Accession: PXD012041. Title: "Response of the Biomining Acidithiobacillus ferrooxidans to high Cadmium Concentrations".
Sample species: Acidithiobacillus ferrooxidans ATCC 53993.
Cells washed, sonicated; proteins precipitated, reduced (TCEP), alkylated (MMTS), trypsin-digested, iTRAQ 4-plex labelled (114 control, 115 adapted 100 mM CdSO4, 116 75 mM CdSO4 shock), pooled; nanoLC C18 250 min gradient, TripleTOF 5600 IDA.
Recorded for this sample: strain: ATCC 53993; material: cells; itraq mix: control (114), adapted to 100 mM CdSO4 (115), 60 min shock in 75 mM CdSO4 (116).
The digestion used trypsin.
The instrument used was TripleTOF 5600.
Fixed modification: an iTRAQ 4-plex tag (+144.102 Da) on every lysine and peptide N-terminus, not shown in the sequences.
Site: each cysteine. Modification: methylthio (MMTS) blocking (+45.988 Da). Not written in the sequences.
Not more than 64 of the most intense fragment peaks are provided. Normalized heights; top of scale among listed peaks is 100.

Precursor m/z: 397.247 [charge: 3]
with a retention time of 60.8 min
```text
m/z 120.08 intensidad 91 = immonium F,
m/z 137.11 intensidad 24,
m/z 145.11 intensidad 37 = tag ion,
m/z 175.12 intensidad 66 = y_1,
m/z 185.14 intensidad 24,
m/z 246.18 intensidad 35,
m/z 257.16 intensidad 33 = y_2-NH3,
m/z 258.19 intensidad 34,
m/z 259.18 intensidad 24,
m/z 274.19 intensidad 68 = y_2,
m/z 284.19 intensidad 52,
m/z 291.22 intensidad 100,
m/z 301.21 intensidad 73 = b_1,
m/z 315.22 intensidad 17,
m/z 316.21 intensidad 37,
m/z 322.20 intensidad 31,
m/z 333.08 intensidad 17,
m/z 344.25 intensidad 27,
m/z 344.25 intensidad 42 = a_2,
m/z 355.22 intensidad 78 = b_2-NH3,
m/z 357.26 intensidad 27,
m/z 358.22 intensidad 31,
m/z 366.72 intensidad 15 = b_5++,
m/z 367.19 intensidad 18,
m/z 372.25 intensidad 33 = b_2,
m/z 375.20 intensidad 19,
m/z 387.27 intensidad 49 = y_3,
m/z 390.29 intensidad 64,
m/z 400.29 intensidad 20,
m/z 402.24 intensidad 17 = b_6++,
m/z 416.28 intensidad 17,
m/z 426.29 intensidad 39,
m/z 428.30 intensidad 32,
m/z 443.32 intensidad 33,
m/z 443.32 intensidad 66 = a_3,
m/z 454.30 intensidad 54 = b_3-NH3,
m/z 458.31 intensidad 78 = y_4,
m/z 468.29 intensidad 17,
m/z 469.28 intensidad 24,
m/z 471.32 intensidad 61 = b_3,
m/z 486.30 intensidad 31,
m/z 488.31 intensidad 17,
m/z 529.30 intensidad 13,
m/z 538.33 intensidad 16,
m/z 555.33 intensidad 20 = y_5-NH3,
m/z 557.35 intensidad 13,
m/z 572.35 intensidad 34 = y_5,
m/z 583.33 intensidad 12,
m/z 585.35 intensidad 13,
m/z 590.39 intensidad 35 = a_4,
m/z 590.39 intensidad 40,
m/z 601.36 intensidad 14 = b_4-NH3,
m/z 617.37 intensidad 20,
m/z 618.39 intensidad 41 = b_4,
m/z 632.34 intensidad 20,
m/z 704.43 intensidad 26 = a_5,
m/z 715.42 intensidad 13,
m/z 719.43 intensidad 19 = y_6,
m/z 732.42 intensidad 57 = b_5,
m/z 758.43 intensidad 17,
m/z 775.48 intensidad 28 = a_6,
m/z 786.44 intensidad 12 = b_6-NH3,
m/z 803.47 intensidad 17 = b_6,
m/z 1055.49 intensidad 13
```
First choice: RAVFNAIVR
Conf.: secure
Competing matches: none
Molecular formula: C51[13C]3H92N17[15N]O12 | Calculated mass: 1188.7213 Da | Matched intensity: 54% | Residues whose order the peaks leave open: none